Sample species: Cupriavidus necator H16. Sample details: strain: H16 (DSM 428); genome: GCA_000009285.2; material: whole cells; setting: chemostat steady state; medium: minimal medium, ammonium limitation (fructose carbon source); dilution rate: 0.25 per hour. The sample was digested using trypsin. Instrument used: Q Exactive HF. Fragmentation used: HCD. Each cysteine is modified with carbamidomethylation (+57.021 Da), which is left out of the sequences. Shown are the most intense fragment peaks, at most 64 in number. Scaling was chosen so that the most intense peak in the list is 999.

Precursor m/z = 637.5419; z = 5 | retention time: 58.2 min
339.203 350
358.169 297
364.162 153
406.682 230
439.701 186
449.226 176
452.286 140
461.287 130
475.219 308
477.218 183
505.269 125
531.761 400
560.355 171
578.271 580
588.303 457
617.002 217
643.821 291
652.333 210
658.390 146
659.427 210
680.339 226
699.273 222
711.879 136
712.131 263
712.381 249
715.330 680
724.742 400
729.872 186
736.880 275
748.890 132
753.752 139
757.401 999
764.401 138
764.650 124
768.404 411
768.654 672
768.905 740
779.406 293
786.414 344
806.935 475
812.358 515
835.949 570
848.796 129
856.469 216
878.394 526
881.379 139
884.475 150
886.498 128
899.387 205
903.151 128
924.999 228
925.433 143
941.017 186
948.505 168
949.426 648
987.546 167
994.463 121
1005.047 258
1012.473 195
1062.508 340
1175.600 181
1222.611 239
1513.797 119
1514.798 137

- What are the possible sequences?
  LPEHYGDLSPILHVVPLQLLAYHTACAR
Certainty: 99%

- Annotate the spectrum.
  internal PLQ at 339.203, y6++ at 358.169, internal PEH at 364.162, b7++ at 406.682, y7++ at 439.701, internal PLQL at 452.286, internal PILH at 461.287, y8++ at 475.219, y13+++ at 505.269, y9++ at 531.761, internal PILHV at 560.355, y5 at 578.271, y10++ at 588.303, y16+++ at 617.002, y11-NH3++ at 643.821, y11++ at 652.333, internal PILHVV at 659.427, internal PEHYGD at 699.273, y6 at 715.330, y19+++ at 724.742, b13++ at 736.880, y13-NH3++ at 748.890, y20+++ at 753.752, y13++ at 757.401, b14++ at 786.414, y14++ at 806.935, b7 at 812.358, b15++ at 835.949, y23+++ at 848.796, y15++ at 856.469, y7 at 878.394, b16++ at 884.475, b24+++ at 903.151, y16++ at 924.999, b8 at 925.433, b17++ at 941.017, y8 at 949.426, b9-H2O at 994.463, b18++ at 1005.047, b9 at 1012.473, y9 at 1062.508, y10 at 1175.600, b11 at 1222.611, y13 at 1513.797, y13 M+1 at 1514.798

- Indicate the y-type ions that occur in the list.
  y5, y6, y7, y8, y9, y10, y11, y13, y14, y15, y16, y19, y20 and y23.

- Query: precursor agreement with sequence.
  Calc. m/z 637.5413, error +1.0 ppm.

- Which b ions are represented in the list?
  b7, b8, b9, b11, b13, b14, b15, b16, b17, b18 and b24.